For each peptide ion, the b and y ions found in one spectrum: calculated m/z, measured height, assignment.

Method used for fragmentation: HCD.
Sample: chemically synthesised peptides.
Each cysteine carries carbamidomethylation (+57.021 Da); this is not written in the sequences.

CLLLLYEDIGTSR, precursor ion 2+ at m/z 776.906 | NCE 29
[
776.438 100 b6,
274.122 54 b2,
940.437 40 y8,
387.206 37 b3,
1053.521 32 y9,
1166.605 26 y10,
1279.689 19 y11,
175.119 12 y1,
533.304 10 y5,
500.290 10 b4,
648.331 5 y6,
420.220 5 y4
]

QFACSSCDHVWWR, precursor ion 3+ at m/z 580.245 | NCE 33
[
616.767 100 y9++,
547.278 95 y3,
696.782 60 y10++,
646.346 50 y4,
573.251 47 y8++,
732.301 44 y11++,
175.119 41 y1,
361.198 28 y2,
783.405 27 y5,
529.735 22 y7++,
392.206 18 y5++,
898.432 17 y6,
1232.527 14 y9,
347.171 11 b3,
1058.463 11 y7,
1145.495 10 y8,
276.134 9 b2,
449.720 5 y6++,
805.835 4 y12++,
507.202 1 b4
]

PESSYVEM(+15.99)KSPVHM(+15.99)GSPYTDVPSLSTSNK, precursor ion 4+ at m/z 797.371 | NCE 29
[
833.436 100 y8,
417.222 67 y8++,
752.326 26 b20+++,
1127.985 23 b20++,
736.384 20 y7,
536.267 11 y5,
227.103 10 b2,
649.352 9 y6,
889.890 6 b16++,
449.235 5 y4,
1047.532 5 y10,
1148.579 4 y11,
932.505 4 y9,
348.188 4 y3,
564.230 3 b5,
314.135 3 b3,
663.298 3 b6,
593.596 3 b16+++,
1019.948 3 b18++,
466.756 3 y9++,
744.345 3 b13++,
577.755 3 b10++,
680.301 3 b18+++,
147.113 3 y1,
626.282 3 b11++,
261.156 2 y2,
1487.683 2 b13,
625.947 2 b17+++,
713.984 2 b19+++,
1067.471 2 b9,
401.167 2 b4
]

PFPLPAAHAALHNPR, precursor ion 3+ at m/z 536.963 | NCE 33
[
577.812 100 y11++,
682.881 37 y13++,
245.128 20 b2,
778.432 11 y7,
634.355 11 y12++,
707.395 10 y6,
458.249 8 y8++,
915.491 8 y8,
523.274 7 y4,
1154.618 6 y11,
756.415 6 y14++,
175.119 6 y1,
386.215 6 y3,
493.768 6 y9++,
636.358 5 y5,
272.172 5 y2,
529.286 3 y10++,
986.528 2 y9,
342.181 1 b3,
416.229 1 b8++,
262.140 1 y4++,
451.748 1 b9++,
389.720 1 y7++
]

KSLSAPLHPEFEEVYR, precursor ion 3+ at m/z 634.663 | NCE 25
[
887.444 100 y15++,
534.753 84 y8++,
1068.500 40 y8,
843.928 38 y14++,
834.483 35 b8,
417.745 31 b8++,
787.386 27 y13++,
708.351 19 y11++,
697.424 17 b7,
743.870 12 y12++,
842.404 11 y6,
603.283 9 y9++,
216.134 7 b2,
530.793 7 b10++,
695.336 5 y5,
487.287 4 b5,
566.293 4 y4,
971.447 4 y7,
733.370 3 b13++,
329.218 3 b3,
782.904 3 b14++,
175.119 3 y1,
437.251 3 y3,
668.848 3 b12++,
1205.559 2 y9,
864.436 2 b15++,
1415.695 2 y11,
416.250 2 b4,
604.327 1 b11++,
338.182 1 y2,
466.272 1 b9++
]

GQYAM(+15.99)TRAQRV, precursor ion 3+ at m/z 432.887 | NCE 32
[
474.756 100 y8++,
556.287 41 y9++,
186.087 25 b2,
439.237 12 y7++,
365.720 9 y6++,
473.283 6 y4,
315.196 4 y5++,
118.086 1 y1,
402.246 1 y3,
349.151 1 b3,
274.187 1 y2
]

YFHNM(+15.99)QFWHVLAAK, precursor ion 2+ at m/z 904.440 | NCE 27
[
749.375 100 y12++,
795.869 58 b12++,
831.388 42 b13++,
703.809 38 b10++,
402.271 30 y4,
448.198 30 b3,
760.351 17 b11++,
289.187 14 y3,
1360.683 12 y11,
654.274 11 b9++,
218.150 9 y2
]

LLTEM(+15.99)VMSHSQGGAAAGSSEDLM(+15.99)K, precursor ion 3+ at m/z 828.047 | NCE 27
[
882.387 100 y8,
227.175 62 b2,
953.424 59 y9,
825.366 44 y7,
694.321 33 b13++,
1024.462 33 y10,
890.385 28 y18++,
738.334 27 y6,
1128.483 25 y22++,
729.839 24 b14++,
1209.542 24 y13,
665.810 23 b12++,
294.148 21 y2,
1145.533 17 b10,
1273.592 17 b11,
800.877 17 b16++,
522.259 16 y4,
328.223 14 b3,
147.113 13 y1,
407.232 11 y3,
477.216 9 y9++,
457.266 9 b4
]

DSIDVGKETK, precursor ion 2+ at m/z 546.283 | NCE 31
[
776.415 100 y7,
147.113 67 y1,
562.320 55 y5,
445.253 41 y8++,
431.177 36 b4,
203.066 35 b2,
248.160 33 y2,
488.769 28 y9++,
844.405 21 b8,
889.499 11 y8,
377.203 11 y3,
316.150 10 b3,
331.198 10 y6++
]

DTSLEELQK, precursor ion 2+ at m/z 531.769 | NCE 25
[
846.457 100 y7,
646.341 59 y5,
217.082 41 b2,
759.425 35 y6,
517.298 15 y4,
147.113 12 y1,
423.732 11 y7++,
304.114 8 b3,
275.171 7 y2,
388.255 6 y3,
474.256 4 y8++,
417.198 3 b4,
380.216 3 y6++,
675.283 2 b6,
546.241 2 b5,
788.367 2 b7,
916.426 1 b8,
947.504 1 y8
]

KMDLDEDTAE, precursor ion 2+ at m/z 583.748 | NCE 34
[
148.060 100 y1,
219.098 37 y2,
847.350 30 b7,
948.398 18 b8,
603.281 18 b5,
732.323 16 b6,
488.254 9 b4,
1019.435 8 b9,
375.170 8 b3,
474.703 5 b8++,
260.143 3 b2,
320.145 2 y3,
366.665 1 b6++
]

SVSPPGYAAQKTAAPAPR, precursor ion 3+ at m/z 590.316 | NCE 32
[
699.878 100 y14++,
748.404 65 y15++,
187.108 43 b2,
791.920 34 y16++,
440.262 25 y4,
175.119 22 y1,
683.383 21 y7,
651.352 16 y13++,
511.299 14 y5,
582.336 13 y6,
272.172 11 y2,
811.478 10 y8,
1398.749 8 y14,
274.140 8 b3,
939.537 4 y9,
622.841 3 y12++,
541.309 3 y11++,
505.791 3 y10++
]

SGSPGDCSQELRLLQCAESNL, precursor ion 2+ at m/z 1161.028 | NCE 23
[
1045.486 100 y18++,
994.944 31 b18++,
1500.711 26 b14,
1628.770 22 b15,
821.346 17 y7,
1095.481 17 b20++,
1038.460 16 b19++,
693.287 15 y6,
1089.002 13 y19++,
1203.615 11 y10,
930.422 10 b17++,
1387.627 9 b13,
1274.543 9 b12,
894.904 8 b16++,
533.257 6 y5,
1316.699 6 y11,
462.219 6 y4,
501.194 5 b6,
1859.837 5 b17,
1445.742 5 y12,
1118.442 5 b11,
1788.800 5 b16,
1005.358 4 b10,
814.888 4 b15++,
934.430 4 y8,
333.177 4 y3,
1820.863 3 y15,
1660.832 3 y14,
661.225 3 b7,
1047.514 3 y9,
246.145 3 y2,
1988.880 2 b18,
876.315 2 b9,
1573.800 2 y13,
748.257 2 b8,
1992.911 2 y17,
232.093 2 b3
]

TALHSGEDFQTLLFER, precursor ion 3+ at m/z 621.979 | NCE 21
[
564.314 100 y4,
778.446 75 y6,
451.230 68 y3,
594.270 46 b11++,
677.398 45 y5,
543.746 43 b10++,
811.358 28 b8,
958.427 22 b9,
650.812 19 b12++,
479.717 16 b9++,
1086.485 13 b10,
906.504 11 y7,
453.756 11 y7++,
304.162 10 y2,
175.119 9 y1,
707.354 9 b13++,
1187.533 9 b11,
389.727 9 y6++,
406.183 7 b8++,
339.203 6 y5++,
696.331 5 b7,
423.235 3 b4,
173.092 3 b2,
527.290 3 y8++,
282.661 2 y4++,
1300.617 2 b12,
780.888 2 b14++,
846.423 2 y14++,
510.267 2 b5,
789.881 1 y13++,
286.176 1 b3
]